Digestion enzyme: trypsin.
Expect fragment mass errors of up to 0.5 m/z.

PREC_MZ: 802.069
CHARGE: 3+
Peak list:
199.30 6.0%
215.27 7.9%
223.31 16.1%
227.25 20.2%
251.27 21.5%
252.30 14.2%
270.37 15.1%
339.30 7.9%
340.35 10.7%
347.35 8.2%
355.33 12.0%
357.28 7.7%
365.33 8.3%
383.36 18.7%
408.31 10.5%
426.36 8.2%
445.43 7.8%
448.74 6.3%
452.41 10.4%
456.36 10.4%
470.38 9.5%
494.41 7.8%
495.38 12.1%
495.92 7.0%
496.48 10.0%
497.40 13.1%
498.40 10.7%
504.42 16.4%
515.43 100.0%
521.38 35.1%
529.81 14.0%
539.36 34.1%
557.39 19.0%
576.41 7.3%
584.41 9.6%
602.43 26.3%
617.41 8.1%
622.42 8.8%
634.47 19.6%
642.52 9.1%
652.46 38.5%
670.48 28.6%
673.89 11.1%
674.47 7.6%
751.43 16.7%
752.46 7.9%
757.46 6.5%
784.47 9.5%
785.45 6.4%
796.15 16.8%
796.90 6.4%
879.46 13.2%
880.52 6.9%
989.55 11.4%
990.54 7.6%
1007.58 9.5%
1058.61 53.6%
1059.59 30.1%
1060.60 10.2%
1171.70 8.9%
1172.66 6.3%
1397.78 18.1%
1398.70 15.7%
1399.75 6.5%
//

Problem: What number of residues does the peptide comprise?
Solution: 20 amino acid residues.

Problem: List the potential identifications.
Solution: HLDQQEKQPELPEQQMGQLK (confidence 99%)

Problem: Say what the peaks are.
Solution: y9 (1058.61); y9 M+1 (1059.59); b2 (251.27); y12 (1397.78); parent-H2O(3+) (796.15); b6 (751.43); b8(2+) (504.42); a2 or y4(2+) (223.31); y12 M+1 (1398.70); y9(2+) (529.81); b7 (879.46); b8-H2O (989.55); b11(2+) (673.89); b8 (1007.58); y10 (1171.70); b5 (622.42); b10(2+) (617.41); b6 M+1 (752.46); y4 (445.43); b4 (494.41); y5 (576.41); b7 M+1 (880.52); y10 M+1 (1172.66)

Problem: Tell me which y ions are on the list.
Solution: y4, y5, y9, y10 and y12.

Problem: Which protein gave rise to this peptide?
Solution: Involucrin (IVL, P07476), residues 295 to 314.

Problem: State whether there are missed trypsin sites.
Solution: Cleavage was missed after K7, for a total of 1.